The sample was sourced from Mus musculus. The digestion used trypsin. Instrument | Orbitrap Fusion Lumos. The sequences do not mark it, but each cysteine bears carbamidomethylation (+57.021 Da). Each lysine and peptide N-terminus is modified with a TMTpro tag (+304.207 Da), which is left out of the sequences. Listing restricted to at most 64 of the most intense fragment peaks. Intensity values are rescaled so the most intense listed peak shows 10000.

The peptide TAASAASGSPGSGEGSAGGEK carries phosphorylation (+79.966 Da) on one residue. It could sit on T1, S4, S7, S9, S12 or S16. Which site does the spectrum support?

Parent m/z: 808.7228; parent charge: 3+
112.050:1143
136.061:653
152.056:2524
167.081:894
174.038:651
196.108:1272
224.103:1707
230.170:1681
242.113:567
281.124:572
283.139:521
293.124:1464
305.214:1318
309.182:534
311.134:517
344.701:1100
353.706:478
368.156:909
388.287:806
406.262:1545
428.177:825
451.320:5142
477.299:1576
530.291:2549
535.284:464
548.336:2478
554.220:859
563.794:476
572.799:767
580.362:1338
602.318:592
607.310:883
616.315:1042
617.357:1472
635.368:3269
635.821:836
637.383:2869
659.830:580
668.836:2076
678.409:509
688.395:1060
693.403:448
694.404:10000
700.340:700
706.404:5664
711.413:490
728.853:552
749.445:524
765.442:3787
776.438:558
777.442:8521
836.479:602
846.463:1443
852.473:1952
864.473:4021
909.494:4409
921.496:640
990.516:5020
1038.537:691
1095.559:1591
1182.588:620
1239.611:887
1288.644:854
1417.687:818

It is on S9, making the peptide TAASAASGS(+79.97)PGSGEGSAGGEK. There is a fit between b7+ at 864.473 and b8+ at 921.496 and S9, and none between b7+ at 864.473 and b8+ at 921.496 and S7. The fragment evidence, y12++ at 668.836, y10+ at 1182.588 and y11+ at 1239.611, agrees with S9 but not with S12. Take b5+ at 706.404, b6+ at 777.442 and b7+ at 864.473: this evidence fits S9 and not S4.

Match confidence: near certain
Fragment assignments:
int(PGS-H2O)	224.103
int(PGS)	242.113
whole tag	305.214
b1+	406.262
int(PGSGE)	428.177
y1+	451.320
b2+	477.299
b3+	548.336
y2+	580.362
b4-H2O+	617.357
b4+	635.368
y3+	637.383
y12-H2O++	659.830
y12++	668.836
a5+	678.409
b5-H2O+	688.395
y4+	694.404
b5+	706.404
a6+	749.445
y5+	765.442
b6+	777.442
a7+	836.479
b7-H2O+	846.463
y6+	852.473
b7+	864.473
y7+	909.494
b8+	921.496
b9-H3PO4+	990.516
y8+	1038.537
y9+	1095.559
y10+	1182.588
y11+	1239.611
b13-H3PO4+	1288.644
b14-H3PO4+	1417.687